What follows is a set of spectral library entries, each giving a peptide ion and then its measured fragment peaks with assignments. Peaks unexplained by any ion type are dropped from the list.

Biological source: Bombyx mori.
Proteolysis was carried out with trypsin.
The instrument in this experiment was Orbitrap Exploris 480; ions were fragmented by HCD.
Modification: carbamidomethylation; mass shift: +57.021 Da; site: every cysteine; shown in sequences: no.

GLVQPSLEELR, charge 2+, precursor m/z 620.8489
143.118 21 a2
157.097 4 internal-PS-CO
158.093 4 y1-NH3
171.113 19 b2
173.129 7 internal-SL-CO
175.120 23 y1
185.093 4 internal-PS
201.124 5 internal-SL
228.135 17 internal-VQ
270.182 12 b3
288.205 8 y2
417.248 4 y3
422.233 6 y7 2+
477.258 11 y8-H2O 2+
546.290 6 y4
659.375 4 y5
746.407 10 y6
825.451 4 y7-H2O
826.433 5 y7-NH3
843.460 100 y7
954.494 13 y8-NH3
971.520 15 y8
1070.584 4 y9
Assignment confidence: very high, 99%

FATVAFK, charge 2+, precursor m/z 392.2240
84.081 10 imm K-NH3
120.081 100 imm F
129.102 13 y1-H2O
130.087 7 y1-NH3
147.113 14 y1
173.129 4 internal-TV-CO
191.118 23 a2
201.124 5 internal-TV
219.113 8 b2
276.171 2 y2-H2O
294.182 15 y2
302.151 1 b3-H2O
320.162 1 b3
343.199 3 internal-ATVA
365.219 12 y3
464.288 4 y4
472.254 2 b5-H2O
565.336 14 y5
618.363 5 y6-H2O
636.373 12 y6
Assignment confidence: very high, 99%

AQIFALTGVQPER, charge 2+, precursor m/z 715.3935
172.108 3 a2
175.119 19 y1
183.077 25 b2-NH3
197.129 3 internal-LT-H2O
200.103 100 b2
214.155 2 internal-QI-CO
215.141 2 internal-LT
219.114 5 internal-FA
226.120 3 internal-QP
228.135 4 internal-VQ
233.165 7 internal-IF-CO
242.151 2 internal-QI
261.160 8 internal-IF
313.188 23 b3
332.198 10 internal-IFA
401.216 16 y3
443.229 4 b4-NH3
460.257 3 b4
511.268 2 y4-H2O
512.253 3 y4-NH3
514.269 3 b5-NH3
529.273 8 y4
531.299 5 b5
628.346 5 y5
685.365 31 y6
786.413 45 y7
899.497 35 y8
970.535 43 y9
1117.604 53 y10
1230.690 23 y11
Assignment confidence: very high, 99%

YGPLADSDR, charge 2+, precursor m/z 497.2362
136.076 100 imm Y
175.120 59 y1
377.180 24 y3
387.195 34 y7 2+
492.206 26 y4
563.243 91 y5
676.326 64 y6
773.381 24 y7
830.403 33 y8
Assignment confidence: very high, 99%

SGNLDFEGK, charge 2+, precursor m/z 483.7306
102.055 15 imm E
117.066 36 a2
120.081 98 imm F
129.103 100 y1-H2O
130.087 46 y1-NH3
145.061 46 b2
147.113 64 y1
186.124 26 y2-H2O
204.135 80 y2
259.105 34 b3
315.167 25 y3-H2O
333.178 20 y3
480.246 49 y4
595.273 69 y5
708.358 36 y6
805.378 12 y7-NH3
822.404 15 y7
862.395 17 y8-NH3
879.427 11 y8
Assignment confidence: very high, 99%

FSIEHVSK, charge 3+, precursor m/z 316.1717
102.055 2 imm E
110.072 10 imm H
120.081 100 imm F
129.102 12 y1-H2O
130.087 7 y1-NH3
147.113 8 y1
173.129 41 internal-SI-CO
183.113 1 internal-SI-H2O
201.124 6 internal-SI
207.113 3 a2
209.141 3 internal-HV-CO
216.136 1 y2-H2O
234.146 5 y2
235.641 1 y4 2+
237.135 5 internal-HV
249.099 5 internal-EH-H2O
267.109 10 internal-EH
291.156 2 y5-H2O 2+
300.165 1 y5 2+
333.215 5 y3
348.167 2 internal-EHV-H2O
356.704 2 y6 2+
366.178 8 internal-EHV
380.194 1 internal-IEH
400.220 2 y7 2+
453.209 2 internal-EHVS
467.225 2 internal-SIEH
470.274 5 y4
581.305 4 y5-H2O
599.316 11 y5
Assignment confidence: very high, 99%